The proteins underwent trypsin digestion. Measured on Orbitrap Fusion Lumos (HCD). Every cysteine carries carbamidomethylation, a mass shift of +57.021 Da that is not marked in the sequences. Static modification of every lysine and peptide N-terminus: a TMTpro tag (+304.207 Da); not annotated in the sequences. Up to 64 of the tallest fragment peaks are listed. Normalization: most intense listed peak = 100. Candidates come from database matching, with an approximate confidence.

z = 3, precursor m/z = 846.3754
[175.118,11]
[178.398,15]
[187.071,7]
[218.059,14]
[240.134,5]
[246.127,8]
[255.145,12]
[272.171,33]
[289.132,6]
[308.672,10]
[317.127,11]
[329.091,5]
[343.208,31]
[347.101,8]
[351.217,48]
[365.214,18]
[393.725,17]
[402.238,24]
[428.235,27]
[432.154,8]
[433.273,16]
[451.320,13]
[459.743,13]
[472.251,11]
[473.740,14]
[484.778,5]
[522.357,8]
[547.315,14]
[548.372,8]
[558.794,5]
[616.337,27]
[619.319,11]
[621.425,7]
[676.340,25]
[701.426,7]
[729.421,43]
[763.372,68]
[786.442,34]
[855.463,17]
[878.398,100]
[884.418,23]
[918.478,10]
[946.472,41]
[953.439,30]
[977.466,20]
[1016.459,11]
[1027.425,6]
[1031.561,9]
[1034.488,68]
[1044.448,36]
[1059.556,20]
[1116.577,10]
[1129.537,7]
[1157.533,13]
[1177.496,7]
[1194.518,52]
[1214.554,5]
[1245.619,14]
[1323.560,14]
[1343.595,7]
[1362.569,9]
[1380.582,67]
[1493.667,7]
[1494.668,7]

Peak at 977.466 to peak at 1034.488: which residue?
Taking the difference yields 57.022, in agreement with glycine (G), residue mass 57.021.

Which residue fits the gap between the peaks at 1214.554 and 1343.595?
That is a gap of 129.041, so it matches glutamate (E) (residue mass 129.043).

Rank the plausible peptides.
- QNS[Phospho]LGCIGECGVDSGFEAPR | 0.99

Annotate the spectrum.
175.118 y1 | 187.071 internal GE | 218.059 internal GC | 255.145 y2-NH3 | 272.171 y2 | 317.127 internal CGV | 329.091 internal GEC-H2O | 343.208 y3 | 347.101 internal GEC | 432.154 internal CGVD | 433.273 b1 | 472.251 y4 | 547.315 b2 | 616.337 b3-H3PO4 | 619.319 y5 | 676.340 y6 | 729.421 b4-H3PO4 | 763.372 y7 | 786.442 b5-H3PO4 | 878.398 y8 | 884.418 b5 | 946.472 b6-H3PO4 | 977.466 y9 | 1016.459 a6 | 1027.425 b6-NH3 | 1034.488 y10 | 1044.448 b6 | 1059.556 b7-H3PO4 | 1116.577 b8-H3PO4 | 1129.537 a7 | 1157.533 b7 | 1177.496 y11-NH3 | 1194.518 y11 | 1214.554 b8 | 1245.619 b9-H3PO4 | 1323.560 y12 | 1343.595 b9 | 1362.569 y13-H2O | 1380.582 y13 | 1493.667 y14 | 1494.668 y14 isotope

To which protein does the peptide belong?
RNA-binding protein MEX3A (MEX3A, A1L020), residues 336 to 355.

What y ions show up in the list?
y1, y2, y3, y4, y5, y6, y7, y8, y9, y10, y11, y12, y13 and y14.

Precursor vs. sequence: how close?
Calculated m/z 846.3756 implies an error of -0.2 ppm.